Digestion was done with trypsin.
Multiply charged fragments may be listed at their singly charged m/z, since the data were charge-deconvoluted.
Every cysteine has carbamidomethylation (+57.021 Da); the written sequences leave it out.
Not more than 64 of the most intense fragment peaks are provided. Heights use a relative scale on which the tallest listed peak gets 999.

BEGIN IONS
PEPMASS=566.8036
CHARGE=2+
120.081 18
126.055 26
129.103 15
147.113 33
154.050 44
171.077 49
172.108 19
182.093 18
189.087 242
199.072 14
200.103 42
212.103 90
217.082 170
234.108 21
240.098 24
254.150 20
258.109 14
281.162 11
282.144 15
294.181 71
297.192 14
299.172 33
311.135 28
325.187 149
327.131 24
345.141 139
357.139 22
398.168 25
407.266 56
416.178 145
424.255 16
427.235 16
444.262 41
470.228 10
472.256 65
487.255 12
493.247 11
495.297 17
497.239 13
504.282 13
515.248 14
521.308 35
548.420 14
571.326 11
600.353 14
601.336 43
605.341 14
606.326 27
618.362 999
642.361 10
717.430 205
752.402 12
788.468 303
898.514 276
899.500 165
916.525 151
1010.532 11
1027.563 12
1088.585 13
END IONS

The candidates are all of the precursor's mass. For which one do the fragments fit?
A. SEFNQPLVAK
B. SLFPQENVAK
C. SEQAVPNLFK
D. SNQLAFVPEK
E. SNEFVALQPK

C fits best.

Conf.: near certain, 99%
Ion assignments: 618.362 (y5+) | 788.468 (y7+) | 189.087 (a2+) | 717.430 (y6+) | 217.082 (b2+) | 899.500 (y8-NH3+) | 916.525 (y8+) | 325.187 (internal-PNL) | 416.178 (b4+) | 345.141 (b3+) | 212.103 (internal-PN) | 294.181 (y2+) | 472.256 (internal-PNLF) | 407.266 (y3+) | 601.336 (y5-NH3+) | 200.103 (internal-QA) | 521.308 (y4+) | 147.113 (y1+) | 299.172 (internal-QAV) | 398.168 (b4-H2O+) | 240.098 (internal-EQ-H2O) | 327.131 (b3-H2O+) | 172.108 (internal-QA-CO) | 120.081 (immonium F) | 424.255 (internal-VPNL) | 129.103 (y1-H2O+) | 515.248 (b5+) | 258.109 (internal-EQ) | 199.072 (b2-H2O+) | 504.282 (y4-NH3+) | 497.239 (b5-H2O+) | 487.255 (a5+) | 1027.563 (y9-H2O+)